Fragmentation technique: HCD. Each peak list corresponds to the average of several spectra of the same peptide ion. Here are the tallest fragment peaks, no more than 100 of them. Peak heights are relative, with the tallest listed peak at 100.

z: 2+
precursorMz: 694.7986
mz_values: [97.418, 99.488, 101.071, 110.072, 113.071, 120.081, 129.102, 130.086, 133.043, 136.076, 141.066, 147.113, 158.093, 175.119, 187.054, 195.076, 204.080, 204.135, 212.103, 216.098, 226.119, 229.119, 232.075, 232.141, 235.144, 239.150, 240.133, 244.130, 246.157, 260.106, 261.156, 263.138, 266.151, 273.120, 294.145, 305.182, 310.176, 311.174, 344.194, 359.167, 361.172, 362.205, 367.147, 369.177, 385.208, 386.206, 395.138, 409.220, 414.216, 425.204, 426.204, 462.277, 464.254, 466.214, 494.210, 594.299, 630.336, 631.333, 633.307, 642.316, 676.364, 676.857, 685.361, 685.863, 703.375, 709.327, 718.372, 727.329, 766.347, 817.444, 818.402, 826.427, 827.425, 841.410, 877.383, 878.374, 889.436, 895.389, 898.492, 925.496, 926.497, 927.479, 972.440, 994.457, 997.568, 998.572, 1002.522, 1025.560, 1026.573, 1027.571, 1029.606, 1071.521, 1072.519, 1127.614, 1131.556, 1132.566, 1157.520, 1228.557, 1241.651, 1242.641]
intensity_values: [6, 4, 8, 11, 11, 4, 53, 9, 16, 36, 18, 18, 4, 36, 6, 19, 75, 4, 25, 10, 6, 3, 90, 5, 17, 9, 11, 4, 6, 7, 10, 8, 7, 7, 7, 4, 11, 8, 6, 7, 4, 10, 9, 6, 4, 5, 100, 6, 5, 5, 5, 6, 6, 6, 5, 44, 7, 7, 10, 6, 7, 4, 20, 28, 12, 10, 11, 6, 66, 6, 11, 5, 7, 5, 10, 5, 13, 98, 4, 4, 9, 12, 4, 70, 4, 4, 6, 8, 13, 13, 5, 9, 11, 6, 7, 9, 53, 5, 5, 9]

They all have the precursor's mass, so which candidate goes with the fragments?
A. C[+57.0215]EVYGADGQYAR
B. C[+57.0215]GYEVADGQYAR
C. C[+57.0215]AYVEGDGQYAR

C, C[+57.0215]AYVEGDGQYAR.

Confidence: almost certain
Assigned peaks: 175.119 [y1], 246.157 [y2], 409.220 [y3], 594.299 [y5], 709.327 [y6], 766.347 [y7], 895.389 [y8], 994.457 [y9], 1157.520 [y10], 1228.557 [y11], 232.075 [b2], 395.138 [b3], 494.210 [b4], 158.093 [y1-NH3], 877.383 [y8-H2O], 133.043 [a1], 204.080 [a2], 367.147 [a3], 466.214 [a4], 229.119 [internal VE], 235.144 [internal YV-CO], 263.138 [internal YV], 101.071 [imm(Q)], 136.076 [imm(Y)], 878.374 [y8-H2O M+1]